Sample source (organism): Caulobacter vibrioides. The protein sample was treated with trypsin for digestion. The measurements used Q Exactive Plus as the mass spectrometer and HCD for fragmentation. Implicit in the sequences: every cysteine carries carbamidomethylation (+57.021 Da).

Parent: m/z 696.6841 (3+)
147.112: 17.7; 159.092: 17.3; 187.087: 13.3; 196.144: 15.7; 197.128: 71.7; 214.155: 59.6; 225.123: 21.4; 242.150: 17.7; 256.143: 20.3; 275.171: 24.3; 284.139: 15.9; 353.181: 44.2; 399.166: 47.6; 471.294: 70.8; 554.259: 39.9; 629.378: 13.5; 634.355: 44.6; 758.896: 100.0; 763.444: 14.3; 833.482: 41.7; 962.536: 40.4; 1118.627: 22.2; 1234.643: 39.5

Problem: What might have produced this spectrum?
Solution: QLQSDPWDGVEAKYPVGAK
Confidence: 0.99

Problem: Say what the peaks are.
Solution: {"147.112": "y1", "159.092": "immonium W", "197.128": "internal PV", "214.155": "a2", "225.123": "b2-NH3", "242.150": "b2", "256.143": "internal PW-CO", "275.171": "y3", "284.139": "internal PW", "353.181": "b3-NH3", "399.166": "internal DPW", "471.294": "y5", "554.259": "b5-H2O", "634.355": "y6", "758.896": "y14++", "833.482": "y8", "962.536": "y9", "1118.627": "y11"}